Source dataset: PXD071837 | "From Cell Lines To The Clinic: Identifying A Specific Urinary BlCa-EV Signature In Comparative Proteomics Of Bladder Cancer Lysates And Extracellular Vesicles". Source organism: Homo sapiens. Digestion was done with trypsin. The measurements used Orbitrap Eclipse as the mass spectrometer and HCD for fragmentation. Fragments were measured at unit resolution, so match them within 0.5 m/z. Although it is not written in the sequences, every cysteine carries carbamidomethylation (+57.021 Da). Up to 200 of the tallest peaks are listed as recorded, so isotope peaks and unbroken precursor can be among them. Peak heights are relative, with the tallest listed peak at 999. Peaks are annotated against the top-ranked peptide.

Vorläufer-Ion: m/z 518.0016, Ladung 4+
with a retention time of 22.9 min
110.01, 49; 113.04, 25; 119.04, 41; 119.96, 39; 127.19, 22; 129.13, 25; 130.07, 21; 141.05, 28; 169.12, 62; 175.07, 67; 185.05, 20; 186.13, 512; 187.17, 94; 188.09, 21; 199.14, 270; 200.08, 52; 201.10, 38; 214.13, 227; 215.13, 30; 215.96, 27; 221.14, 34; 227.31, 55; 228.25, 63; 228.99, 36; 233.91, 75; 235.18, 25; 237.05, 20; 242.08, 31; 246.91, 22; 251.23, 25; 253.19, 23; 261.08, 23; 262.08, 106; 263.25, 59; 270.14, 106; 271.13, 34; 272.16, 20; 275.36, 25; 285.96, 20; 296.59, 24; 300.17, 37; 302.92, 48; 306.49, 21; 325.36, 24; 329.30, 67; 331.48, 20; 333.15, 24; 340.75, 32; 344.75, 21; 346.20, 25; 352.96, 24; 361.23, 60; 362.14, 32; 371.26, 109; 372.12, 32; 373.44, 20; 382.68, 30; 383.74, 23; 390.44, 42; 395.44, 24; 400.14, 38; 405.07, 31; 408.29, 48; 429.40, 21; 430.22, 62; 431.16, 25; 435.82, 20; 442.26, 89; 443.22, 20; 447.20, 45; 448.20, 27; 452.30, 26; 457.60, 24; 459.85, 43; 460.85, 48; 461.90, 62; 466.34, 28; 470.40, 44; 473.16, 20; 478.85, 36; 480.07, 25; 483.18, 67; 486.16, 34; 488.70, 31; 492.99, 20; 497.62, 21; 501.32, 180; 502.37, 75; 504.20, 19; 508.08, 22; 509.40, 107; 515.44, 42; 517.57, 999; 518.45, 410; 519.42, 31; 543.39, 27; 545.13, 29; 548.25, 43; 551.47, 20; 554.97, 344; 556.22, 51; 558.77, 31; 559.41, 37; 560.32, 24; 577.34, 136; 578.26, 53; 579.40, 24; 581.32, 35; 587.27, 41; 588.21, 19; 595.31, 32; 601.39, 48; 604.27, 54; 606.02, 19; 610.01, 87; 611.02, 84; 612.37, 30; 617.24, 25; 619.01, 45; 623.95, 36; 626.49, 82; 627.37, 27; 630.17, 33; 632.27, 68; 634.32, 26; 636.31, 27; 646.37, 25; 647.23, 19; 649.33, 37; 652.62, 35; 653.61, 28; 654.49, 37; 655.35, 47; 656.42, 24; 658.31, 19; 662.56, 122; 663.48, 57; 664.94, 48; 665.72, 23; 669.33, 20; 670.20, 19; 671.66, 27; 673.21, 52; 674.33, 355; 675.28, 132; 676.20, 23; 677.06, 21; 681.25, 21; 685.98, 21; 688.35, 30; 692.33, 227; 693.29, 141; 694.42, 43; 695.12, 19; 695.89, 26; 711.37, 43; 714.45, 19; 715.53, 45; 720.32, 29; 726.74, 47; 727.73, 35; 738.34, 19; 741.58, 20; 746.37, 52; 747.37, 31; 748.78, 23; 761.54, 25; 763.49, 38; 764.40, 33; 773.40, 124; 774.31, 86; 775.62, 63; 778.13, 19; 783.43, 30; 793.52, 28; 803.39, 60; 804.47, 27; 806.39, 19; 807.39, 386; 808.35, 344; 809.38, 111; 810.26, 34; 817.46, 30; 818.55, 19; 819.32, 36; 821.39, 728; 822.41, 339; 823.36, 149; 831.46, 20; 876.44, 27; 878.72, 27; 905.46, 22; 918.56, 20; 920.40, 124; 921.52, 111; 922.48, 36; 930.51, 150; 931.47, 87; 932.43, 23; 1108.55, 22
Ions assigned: 175.07 = y1; 371.26 = y3; 186.13 = y3++; 442.26 = y4; 626.49 = y6; 763.49 = y7; 1108.55 = y10; 554.97 = y10++; 662.56 = y12++; 501.32 = b4; 632.27 = b5; 610.01 = y11-H2O++; 483.18 = b4-H2O; 372.12 = y3 isotope; 443.22 = y4 isotope; 502.37 = b4 isotope; 627.37 = y6 isotope
Call: ERSQMNSQTEDHALAPVR 0.99
Calculated mass: 2067.9756 Da; Intensity explained: 15%; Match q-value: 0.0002; Order not shown by the fragments: E1-Q4, S7-Q8, T9-D11, A13-L14, P16-V17